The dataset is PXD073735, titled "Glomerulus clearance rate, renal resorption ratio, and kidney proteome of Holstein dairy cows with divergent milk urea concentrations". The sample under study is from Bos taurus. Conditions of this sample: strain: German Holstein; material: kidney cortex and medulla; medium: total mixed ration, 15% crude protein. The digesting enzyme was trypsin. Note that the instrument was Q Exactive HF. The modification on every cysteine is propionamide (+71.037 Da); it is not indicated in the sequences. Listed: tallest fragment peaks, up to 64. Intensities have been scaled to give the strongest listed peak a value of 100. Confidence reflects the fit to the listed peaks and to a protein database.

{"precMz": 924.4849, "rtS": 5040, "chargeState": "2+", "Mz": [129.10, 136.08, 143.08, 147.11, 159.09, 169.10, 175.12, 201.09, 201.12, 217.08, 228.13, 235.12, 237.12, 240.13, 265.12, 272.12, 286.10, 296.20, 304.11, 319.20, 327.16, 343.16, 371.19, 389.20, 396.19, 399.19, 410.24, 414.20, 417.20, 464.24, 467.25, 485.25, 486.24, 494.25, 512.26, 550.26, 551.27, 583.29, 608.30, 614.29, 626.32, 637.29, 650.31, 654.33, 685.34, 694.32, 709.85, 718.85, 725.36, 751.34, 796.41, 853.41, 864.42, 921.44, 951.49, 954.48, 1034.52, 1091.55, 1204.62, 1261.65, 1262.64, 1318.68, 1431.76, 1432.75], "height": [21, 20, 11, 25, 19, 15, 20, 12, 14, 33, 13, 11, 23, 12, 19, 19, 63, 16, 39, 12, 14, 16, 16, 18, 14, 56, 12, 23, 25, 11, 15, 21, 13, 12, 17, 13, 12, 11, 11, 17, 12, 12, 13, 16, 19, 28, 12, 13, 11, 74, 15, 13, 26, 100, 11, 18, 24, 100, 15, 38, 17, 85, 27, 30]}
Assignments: 129.10: y1-H2O; 147.11: y1; 201.12: y2-NH3; 217.08: b2; 228.13: internal LGG; 286.10: b3-H2O; 304.11: b3; 319.20: y3; 389.20: a4; 399.19: b4-H2O; 417.20: b4; 550.26: y5; 626.32: b7-H2O; 637.29: y6; 694.32: y7; 751.34: y8; 796.41: b9-H2O; 864.42: y9; 921.44: y10; 1034.52: y11; 1091.55: y12; 1204.62: y13; 1261.65: y14; 1318.68: y15; 1431.76: y16
Top hit: SESILGGLGLGLGGSGCTAK
Confidence: 0.90
Mods: only the fixed ones
Calculated monoisotopic mass: 1846.9459 Da
Mass error: +5.1 ppm
Explained intensity: 59%
From protein: Aldo-keto reductase family 7 member A2 (AKR7A2, A0AAA9S338)
Precursor neutral mass: 1846.955 Da